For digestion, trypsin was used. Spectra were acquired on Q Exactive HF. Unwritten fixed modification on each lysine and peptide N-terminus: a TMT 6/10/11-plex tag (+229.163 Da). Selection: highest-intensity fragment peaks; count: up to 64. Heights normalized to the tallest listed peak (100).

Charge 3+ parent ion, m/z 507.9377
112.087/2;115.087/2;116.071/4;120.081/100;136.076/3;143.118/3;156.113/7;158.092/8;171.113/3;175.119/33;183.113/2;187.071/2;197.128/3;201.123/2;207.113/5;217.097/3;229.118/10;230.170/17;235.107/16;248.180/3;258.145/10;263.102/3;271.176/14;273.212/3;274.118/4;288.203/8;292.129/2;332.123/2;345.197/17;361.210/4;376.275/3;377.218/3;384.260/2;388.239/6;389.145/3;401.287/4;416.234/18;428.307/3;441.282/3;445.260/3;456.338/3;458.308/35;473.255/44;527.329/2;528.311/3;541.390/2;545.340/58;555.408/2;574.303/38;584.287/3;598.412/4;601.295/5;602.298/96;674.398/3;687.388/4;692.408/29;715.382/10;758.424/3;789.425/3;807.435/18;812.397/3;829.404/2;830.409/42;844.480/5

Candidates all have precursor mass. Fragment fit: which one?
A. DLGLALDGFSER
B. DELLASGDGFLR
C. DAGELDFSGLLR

Best fit: C

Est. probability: 99%
Matched peaks: 112.087 is imm. R-NH3; 120.081 is imm. F; 143.118 is int. GL-CO; 158.092 is y1-NH3; 171.113 is int. GL; 175.119 is y1; 187.071 is int. GE; 201.123 is int. LD-CO; 207.113 is int. FS-CO; 217.097 is int. FS-H2O; 229.118 is int. LD; 230.170 is cleaved tag; 235.107 is int. FS; 258.145 is int. SGL; 263.102 is int. DF; 271.176 is y2-NH3; 274.118 is int. FSG-H2O; 288.203 is y2; 292.129 is int. FSG; 345.197 is b1; 384.260 is y3-NH3; 388.239 is a2; 401.287 is y3; 416.234 is b2; 441.282 is y4-NH3; 445.260 is a3; 458.308 is y4; 473.255 is b3; 527.329 is y5-H2O; 528.311 is y5-NH3; 545.340 is y5; 574.303 is a4; 584.287 is b4-H2O; 602.298 is b4; 674.398 is y6-H2O; 687.388 is a5; 692.408 is y6; 715.382 is b5; 789.425 is y7-H2O; 807.435 is y7; 812.397 is b6-H2O; 830.409 is b6